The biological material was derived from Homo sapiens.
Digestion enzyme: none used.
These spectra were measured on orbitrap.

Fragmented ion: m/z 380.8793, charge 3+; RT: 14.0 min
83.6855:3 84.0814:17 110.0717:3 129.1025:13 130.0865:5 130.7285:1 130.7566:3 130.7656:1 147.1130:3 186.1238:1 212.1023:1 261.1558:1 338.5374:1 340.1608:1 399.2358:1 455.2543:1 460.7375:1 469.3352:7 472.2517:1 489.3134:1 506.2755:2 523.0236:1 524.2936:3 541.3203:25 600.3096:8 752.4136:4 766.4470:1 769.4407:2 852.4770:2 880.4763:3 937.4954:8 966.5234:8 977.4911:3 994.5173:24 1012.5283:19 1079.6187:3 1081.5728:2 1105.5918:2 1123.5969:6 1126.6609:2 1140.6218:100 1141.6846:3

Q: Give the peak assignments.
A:
147.1130	y_1 +K
261.1558	y_3 +GG
600.3096	y_6 +PNQ
541.3203	b_4
752.4136	b_6 +PN
880.4763	b_7 +Q
937.4954	b_8 +G
994.5173	b_9 +G
129.1025	y_1-H2O
130.0865	y_1-NH3
186.1238	y_2-H2O
524.2936	b_4-NH3
460.7375	b_8-NH3++
977.4911	b_9-NH3
852.4770	a_7
966.5234	a_9
1140.6218	prec
340.1608	internal PNQ
84.0814	Imm-K-NH3

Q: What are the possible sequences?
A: RIRDPNQGGK (confidence 99%)

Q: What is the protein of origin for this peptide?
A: Eukaryotic translation initiation factor 4 gamma 3 (EIF4G3, O43432), residues 143 to 152; the same sequence is also encoded elsewhere (other genes: 1).

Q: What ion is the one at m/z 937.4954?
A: The ion observed at m/z 937.4954 is b_8. It represents the first 8 residues (RIRDPNQG), charge 1+.